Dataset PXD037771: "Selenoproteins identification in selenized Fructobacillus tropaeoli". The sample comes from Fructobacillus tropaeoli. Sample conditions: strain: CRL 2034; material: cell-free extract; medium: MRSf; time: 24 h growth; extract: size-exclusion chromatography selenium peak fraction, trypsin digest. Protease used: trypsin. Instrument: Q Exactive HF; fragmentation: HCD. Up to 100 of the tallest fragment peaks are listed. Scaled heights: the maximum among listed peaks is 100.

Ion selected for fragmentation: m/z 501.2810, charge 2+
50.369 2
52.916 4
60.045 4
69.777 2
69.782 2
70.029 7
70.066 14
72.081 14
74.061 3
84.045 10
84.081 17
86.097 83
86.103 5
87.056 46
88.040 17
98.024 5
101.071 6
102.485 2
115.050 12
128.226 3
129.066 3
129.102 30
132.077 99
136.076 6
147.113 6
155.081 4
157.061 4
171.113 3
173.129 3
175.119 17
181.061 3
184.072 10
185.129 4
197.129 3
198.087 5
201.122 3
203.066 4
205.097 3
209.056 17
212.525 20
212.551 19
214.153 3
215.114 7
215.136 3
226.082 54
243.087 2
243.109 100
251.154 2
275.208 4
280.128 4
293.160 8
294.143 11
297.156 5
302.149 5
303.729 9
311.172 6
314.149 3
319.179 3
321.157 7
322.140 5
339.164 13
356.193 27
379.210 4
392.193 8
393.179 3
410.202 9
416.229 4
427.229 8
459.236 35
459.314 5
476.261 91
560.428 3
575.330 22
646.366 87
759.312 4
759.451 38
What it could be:
1. NQIAVPGFR 99%
Calculated mass: 1000.5454 Da | Precursor mass error: +2.0 ppm | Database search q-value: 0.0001 | Protein: Trigger factor (tig, A0A3F3GZ32) | Position in protein: 37-45 | Protein's organism: Fructobacillus tropaeoli | Neutral mass: 1000.547 Da
Fragment assignments:
m/z 70.07: imm(P)
m/z 72.08: imm(V)
m/z 84.05: imm(Q-17)
m/z 86.10: imm(L/I)
m/z 87.06: a1
m/z 101.07: imm(Q)
m/z 155.08: PG internal
m/z 171.11: AV internal
m/z 175.12: y1
m/z 185.13: IA internal
m/z 197.13: VP internal
m/z 205.10: GF internal
m/z 215.11: a2
m/z 226.08: b2-17
m/z 243.11: b2
m/z 302.15: PGF internal
m/z 339.16: b3-17
m/z 356.19: b3
m/z 379.21: y3
m/z 410.20: b4-17
m/z 427.23: b4
m/z 459.24: y4-17
m/z 476.26: y4
m/z 575.33: y5
m/z 646.37: y6
m/z 759.45: y7